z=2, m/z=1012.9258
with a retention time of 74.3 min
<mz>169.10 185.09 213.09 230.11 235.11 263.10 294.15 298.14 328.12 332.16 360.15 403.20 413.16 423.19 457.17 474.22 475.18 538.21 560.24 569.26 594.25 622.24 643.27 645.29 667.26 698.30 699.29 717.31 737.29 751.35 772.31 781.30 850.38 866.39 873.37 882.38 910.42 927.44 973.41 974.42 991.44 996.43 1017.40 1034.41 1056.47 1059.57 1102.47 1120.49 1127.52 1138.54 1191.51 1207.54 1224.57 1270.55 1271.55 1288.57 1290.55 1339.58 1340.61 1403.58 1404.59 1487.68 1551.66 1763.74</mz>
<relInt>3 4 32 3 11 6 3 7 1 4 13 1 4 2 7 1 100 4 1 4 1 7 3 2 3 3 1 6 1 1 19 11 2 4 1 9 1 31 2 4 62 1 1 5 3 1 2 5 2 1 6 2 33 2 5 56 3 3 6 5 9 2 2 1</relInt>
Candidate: DFPDFDPAEPINEDEM[+15.9949]K (near certain, 99%)
Mods: oxidation on M16
Mass error: +0.7 ppm
Explained intensity: 83%
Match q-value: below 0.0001
Source protein: Protein PBDC1 homolog (SMACR_08614, A0A8S8ZHK7)
Residues the ladder does not order: D1-F2, P10-I11, M16-K17
Fragment assignments:
- int. PA, 169.10
- int. PD-CO, 185.09
- int. PD, 213.09
- a(2), 235.11
- b(2), 263.10
- y(2), 294.15
- int. PAE, 298.14
- a(3), 332.16
- b(3), 360.15
- int. DPAE, 413.16
- y(3), 423.19
- b(4)-H2O, 457.17
- y(4)-CH4SO, 474.22
- b(4), 475.18
- y(4), 538.21
- int. PINED, 569.26
- a(5), 594.25
- b(5), 622.24
- int. PDFDPA, 643.27
- y(5), 667.26
- int. PINEDE, 698.30
- y(6), 781.30
- y(15)-NH3²⁺, 873.37
- y(8)-CH4SO, 927.44
- y(8)-NH3, 974.42
- y(8), 991.44
- b(9), 1034.41
- y(9)-H2O, 1102.47
- y(9), 1120.49
- y(10)-CH4SO, 1127.52
- y(10), 1191.51
- y(11)-CH4SO, 1224.57
- y(11)-H2O, 1270.55
- y(11)-NH3, 1271.55
- y(11), 1288.57
- y(12), 1403.58

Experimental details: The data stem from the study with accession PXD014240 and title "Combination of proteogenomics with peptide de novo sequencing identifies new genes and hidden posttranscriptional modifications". Sample species: Sordaria macrospora. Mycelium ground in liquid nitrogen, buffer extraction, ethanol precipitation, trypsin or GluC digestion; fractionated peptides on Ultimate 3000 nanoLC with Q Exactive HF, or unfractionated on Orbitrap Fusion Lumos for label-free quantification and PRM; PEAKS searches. Protein cleavage by trypsin.